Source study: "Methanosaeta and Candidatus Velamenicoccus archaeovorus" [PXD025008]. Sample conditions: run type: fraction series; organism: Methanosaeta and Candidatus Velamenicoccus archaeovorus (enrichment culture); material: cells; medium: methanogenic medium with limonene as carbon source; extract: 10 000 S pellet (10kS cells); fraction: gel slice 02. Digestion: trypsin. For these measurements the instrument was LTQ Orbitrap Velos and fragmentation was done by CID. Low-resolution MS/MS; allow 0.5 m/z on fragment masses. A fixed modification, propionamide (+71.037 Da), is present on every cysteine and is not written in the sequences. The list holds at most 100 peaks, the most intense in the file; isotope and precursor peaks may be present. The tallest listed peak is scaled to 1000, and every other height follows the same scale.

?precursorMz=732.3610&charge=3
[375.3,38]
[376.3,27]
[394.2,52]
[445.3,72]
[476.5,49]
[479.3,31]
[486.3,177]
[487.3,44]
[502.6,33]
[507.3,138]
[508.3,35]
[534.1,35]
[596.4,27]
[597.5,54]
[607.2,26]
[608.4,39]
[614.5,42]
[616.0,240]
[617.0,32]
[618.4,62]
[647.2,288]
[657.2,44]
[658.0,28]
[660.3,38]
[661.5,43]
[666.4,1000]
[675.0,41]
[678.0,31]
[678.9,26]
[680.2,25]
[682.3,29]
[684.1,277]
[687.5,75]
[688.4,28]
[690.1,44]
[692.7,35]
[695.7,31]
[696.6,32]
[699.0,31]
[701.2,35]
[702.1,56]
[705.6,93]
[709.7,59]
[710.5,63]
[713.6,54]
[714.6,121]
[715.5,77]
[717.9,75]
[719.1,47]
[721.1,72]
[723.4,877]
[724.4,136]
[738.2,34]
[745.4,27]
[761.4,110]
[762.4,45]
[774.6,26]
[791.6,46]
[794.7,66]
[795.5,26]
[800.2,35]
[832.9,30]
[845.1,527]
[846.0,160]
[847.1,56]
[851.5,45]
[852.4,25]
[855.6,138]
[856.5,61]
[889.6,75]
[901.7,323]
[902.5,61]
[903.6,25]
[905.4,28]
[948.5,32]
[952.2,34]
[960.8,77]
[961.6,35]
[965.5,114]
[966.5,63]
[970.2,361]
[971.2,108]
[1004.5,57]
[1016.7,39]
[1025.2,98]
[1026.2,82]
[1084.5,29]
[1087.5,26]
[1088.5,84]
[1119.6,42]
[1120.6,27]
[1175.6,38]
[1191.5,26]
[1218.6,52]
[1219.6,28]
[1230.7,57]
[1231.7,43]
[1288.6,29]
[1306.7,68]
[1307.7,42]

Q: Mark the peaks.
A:
* 394.2 = b(4)
* 486.3 = y(4)
* 487.3 = y(4) isotope
* 507.3 = b(5)
* 508.3 = b(5) isotope
* 608.4 = b(6)
* 616.0 = y(10)++
* 647.2 = y(16)+++
* 723.4 = b(7)
* 724.4 = b(7) isotope
* 761.4 = y(6)
* 762.4 = y(6) isotope
* 845.1 = y(14)++
* 851.5 = b(8)
* 852.4 = b(8) isotope
* 855.6 = b(15)++
* 889.6 = y(7)
* 901.7 = y(15)++
* 965.5 = b(9)
* 966.5 = b(9) isotope
* 970.2 = y(16)++
* 1004.5 = y(8)
* 1025.2 = b(18)++ or y(17)-H2O++
* 1191.5 = b(11)
* 1230.7 = y(10)
* 1231.7 = y(10) isotope

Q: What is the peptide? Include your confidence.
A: GAQHITDQNPEDKFQPLEK 0.99

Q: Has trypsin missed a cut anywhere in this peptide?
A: Yes: after K13 (1 in all).

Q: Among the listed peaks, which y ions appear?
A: y4, y6, y7, y8, y10, y14, y15 and y16.

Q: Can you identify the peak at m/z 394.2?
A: It is b(4) at m/z 394.2: the first 4 residues (GAQH), charge 1+.

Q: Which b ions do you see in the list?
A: b4, b5, b6, b7, b8, b9, b11 and b15.